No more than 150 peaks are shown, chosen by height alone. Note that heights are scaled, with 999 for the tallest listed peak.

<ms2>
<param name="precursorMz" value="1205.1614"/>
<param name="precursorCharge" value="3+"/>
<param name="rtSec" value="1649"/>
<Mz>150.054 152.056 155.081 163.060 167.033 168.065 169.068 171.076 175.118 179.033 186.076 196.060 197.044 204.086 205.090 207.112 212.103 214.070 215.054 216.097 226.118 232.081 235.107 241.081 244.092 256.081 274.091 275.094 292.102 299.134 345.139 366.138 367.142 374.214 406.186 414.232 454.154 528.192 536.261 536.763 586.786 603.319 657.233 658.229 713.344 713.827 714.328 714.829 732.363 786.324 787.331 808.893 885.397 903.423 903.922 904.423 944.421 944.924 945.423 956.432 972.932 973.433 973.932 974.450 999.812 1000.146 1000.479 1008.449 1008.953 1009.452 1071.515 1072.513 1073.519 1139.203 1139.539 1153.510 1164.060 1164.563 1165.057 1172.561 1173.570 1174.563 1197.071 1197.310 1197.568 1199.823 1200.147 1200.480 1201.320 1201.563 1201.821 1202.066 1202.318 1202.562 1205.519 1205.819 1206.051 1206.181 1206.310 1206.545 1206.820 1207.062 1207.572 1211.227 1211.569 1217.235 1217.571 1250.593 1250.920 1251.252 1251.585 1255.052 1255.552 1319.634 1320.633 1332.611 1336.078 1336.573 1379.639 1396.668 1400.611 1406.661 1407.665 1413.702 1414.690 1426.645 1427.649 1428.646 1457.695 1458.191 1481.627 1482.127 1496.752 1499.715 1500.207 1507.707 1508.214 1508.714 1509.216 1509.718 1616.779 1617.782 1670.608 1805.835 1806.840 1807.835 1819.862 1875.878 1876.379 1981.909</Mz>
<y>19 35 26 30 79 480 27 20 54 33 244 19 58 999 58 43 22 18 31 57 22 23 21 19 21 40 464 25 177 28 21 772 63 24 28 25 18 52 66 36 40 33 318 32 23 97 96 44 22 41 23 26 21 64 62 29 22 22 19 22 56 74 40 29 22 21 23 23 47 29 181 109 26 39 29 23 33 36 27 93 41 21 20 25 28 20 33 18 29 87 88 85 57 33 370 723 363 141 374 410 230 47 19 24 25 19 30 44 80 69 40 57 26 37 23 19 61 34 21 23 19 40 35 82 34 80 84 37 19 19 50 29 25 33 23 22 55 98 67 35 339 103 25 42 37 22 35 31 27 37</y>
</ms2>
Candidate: AYNEEEEEEDC[Carbamidomethyl]SLAGPNSYPGSTGAAVGAHDAC[Carbamidomethyl]R (highly likely, 90%)
Monoisotopic mass: 3612.4641 Da | Intensity explained: 9% | Peptide ends: one end was not made by the enzyme
Peak annotations: 175.12 y_1, 207.11 a_2, 235.11 b_2, 406.19 y_3, 713.83 y_15^2, 714.33 y_15^2 M+1, 714.83 y_15^2 M+2, 786.32 y_7, 787.33 y_7 M+1, 885.40 y_8, 944.42 y_19^2, 944.92 y_19^2 M+1, 945.42 y_19^2 M+2, 956.43 y_9, 972.93 y_20^2, 973.43 y_20^2 M+1, 973.93 y_20^2 M+2, 1008.45 y_21^2, 1008.95 y_21^2 M+1, 1009.45 y_21^2 M+2, 1426.65 y_15, 1427.65 y_15 M+1, 1428.65 y_15 M+2

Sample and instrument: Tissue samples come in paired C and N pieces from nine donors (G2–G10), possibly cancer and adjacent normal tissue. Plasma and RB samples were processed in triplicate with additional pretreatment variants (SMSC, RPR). Peptides were generated by digestion with trypsin. Fragmented using HCD.